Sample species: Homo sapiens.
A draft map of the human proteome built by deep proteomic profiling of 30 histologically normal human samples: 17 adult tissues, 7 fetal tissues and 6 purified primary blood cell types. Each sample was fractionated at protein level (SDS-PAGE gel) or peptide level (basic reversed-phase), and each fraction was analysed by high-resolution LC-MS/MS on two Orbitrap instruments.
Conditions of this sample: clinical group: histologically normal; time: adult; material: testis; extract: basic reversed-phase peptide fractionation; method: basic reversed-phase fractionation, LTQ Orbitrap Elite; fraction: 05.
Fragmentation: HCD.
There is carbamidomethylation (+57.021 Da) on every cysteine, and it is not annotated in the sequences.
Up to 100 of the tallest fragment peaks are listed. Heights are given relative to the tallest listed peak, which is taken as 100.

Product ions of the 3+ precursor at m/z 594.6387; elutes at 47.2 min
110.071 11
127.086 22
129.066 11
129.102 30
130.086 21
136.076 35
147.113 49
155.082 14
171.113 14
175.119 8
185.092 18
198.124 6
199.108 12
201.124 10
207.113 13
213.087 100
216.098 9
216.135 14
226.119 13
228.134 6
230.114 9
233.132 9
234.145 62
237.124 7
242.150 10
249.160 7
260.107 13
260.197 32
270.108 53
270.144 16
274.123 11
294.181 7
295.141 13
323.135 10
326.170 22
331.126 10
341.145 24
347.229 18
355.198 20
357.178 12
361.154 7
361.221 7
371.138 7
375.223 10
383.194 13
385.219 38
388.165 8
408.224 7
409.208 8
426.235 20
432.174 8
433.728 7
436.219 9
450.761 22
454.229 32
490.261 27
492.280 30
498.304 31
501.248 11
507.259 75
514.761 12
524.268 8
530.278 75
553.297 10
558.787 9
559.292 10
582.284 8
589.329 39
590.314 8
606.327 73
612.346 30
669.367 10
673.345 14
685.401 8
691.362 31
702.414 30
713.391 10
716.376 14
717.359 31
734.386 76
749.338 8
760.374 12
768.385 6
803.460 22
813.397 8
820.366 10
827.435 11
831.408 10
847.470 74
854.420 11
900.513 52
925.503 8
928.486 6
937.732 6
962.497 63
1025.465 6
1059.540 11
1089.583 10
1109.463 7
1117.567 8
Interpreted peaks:
  129.10 y1-H2O
  130.09 y1-NH3
  147.11 y1
  216.14 y2-H2O
  226.12 int(AGP)
  234.15 y2
  270.11 int(GPD)
  326.17 int(PDL)
  341.15 int(AGPD)
  347.23 y3
  357.18 int(DLQ)
  361.15 int(CIS)
  383.19 int(GPDL)
  388.17 int(QVC)
  454.23 int(PDLQ)
  501.25 int(LQVC)
  507.26 y4
  530.28 y9²⁺
  553.30 int(PDLQV)
  558.79 y10²⁺
  559.29 y10²⁺ M+1
  606.33 y5
  716.38 y6-H2O
  717.36 y6-NH3
  734.39 y6
  813.40 y15-NH3²⁺
  847.47 y7
  962.50 y8
  1059.54 y9
Rank 1: (+42.01)-PDSPRAGPDLQVCISK
Conf.: 90%
PTMs: acetylation on the N-terminus
Molecular formula: C75H124N22O26S
Precursor error: +9.2 ppm
Share of listed intensity explained: 46%
Source protein: Glypican-5 (GPC5, P78333)
Protein positions: 49-64
Species: Homo sapiens
Observed mass: 1780.894 Da
Stretches of unproven order: P1-A6
Likely also present: RLDINTNTYTSQDLK (3+, m/z 594.64): y2 260.20, y3 375.22, b3 385.22, b4 498.30, y5 590.31, b5 612.35, y6 691.36, b6 713.39, b7 827.44, y7 854.42, b8 928.49